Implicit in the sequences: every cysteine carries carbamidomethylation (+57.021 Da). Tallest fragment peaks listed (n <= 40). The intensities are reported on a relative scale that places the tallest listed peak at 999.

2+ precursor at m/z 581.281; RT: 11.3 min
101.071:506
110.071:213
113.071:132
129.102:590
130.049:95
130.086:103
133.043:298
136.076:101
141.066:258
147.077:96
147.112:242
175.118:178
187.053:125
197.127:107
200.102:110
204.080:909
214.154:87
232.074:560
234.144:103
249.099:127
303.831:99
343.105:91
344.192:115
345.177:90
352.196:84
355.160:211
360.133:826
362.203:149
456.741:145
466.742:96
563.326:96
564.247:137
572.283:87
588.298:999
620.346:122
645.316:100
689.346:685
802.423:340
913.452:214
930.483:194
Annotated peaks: y5 at 588.298 | a2 at 204.080 | b3 at 360.133 | y6 at 689.346 | y1-18 at 129.102 | b2 at 232.074 | imm Q at 101.071 | y7 at 802.423 | a1 at 133.043 | y1 at 147.112 | y8-17 at 913.452 | int PEQ at 355.160 | y8 at 930.483 | y3 at 362.203 | y8-18^2 at 456.741 | y3-18 at 344.192 | int AQ at 200.102 | y1-17 at 130.086 | y2 at 234.144 | b3-17 at 343.105 | y6^2 at 345.177
Likeliest peptide: CAQITPEQSK
Assignment confidence: very high, 99%
Monoisotopic mass: 1160.5496 Da; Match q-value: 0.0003; Observed mass: 1160.547 Da; Specificity: one end was not made by the enzyme; Residues whose order the peaks leave open: C1-A2, P6-E7

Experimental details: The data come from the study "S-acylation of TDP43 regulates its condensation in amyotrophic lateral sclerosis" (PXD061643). The sample under study is from Homo sapiens. Experimental condition: strain: SH-SY5Y; material: cells; genotype: TurboID-TDP43 C244A mutant; extract: streptavidin pull-down. Enzyme: trypsin. Acquisition: HCD on Q Exactive.